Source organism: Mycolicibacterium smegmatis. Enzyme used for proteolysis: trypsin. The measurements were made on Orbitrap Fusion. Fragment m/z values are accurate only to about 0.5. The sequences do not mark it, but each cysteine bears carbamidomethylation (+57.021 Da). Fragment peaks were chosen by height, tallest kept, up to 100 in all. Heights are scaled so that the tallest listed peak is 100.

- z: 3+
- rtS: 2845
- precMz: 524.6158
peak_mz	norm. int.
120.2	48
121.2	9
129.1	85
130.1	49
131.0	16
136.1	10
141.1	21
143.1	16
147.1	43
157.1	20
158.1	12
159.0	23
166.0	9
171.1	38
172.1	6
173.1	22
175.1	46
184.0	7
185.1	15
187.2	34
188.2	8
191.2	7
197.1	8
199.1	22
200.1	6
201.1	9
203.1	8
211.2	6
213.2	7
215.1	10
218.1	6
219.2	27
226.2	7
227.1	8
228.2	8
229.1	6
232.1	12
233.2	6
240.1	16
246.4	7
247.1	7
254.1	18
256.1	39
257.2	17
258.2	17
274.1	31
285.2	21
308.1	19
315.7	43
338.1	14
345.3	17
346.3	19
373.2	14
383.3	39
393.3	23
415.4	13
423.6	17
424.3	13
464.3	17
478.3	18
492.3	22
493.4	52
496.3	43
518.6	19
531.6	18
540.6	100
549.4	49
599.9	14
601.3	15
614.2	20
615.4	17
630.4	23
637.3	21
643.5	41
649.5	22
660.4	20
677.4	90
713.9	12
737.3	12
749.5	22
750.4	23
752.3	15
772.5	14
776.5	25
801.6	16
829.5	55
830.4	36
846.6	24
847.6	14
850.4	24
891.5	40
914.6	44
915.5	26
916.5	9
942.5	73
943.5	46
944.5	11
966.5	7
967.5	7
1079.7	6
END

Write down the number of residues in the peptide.
The peptide has 13 residues.

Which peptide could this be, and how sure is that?
- RPELFEGIHFAQK (prob. 99%)

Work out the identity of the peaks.
120.2	immonium F
129.1	a1 or y1-H2O
147.1	y1
226.2	a2
247.1	y4^2
254.1	b2
315.7	y5^2
346.3	y3
383.3	b3
415.4	b7^2
478.3	b4-H2O
493.4	y4
496.3	b4
540.6	b9^2
630.4	y5
643.5	b5
649.5	b11^2
772.5	b6
829.5	b7
830.4	b7 M+1
942.5	b8
943.5	b8 M+1
1079.7	b9

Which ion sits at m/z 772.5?
The peak at m/z 772.5 is the ion b6, which here means the first 6 residues (RPELFE), charge 1+.

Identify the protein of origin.
L-threonine aldolase (MSMEI_4344, I7GDH3), residues 219 to 231 (shared; other genes: 1).

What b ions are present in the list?
b2, b3, b4, b5, b6, b7, b8, b9 and b11.

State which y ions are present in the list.
y1, y3, y4 and y5.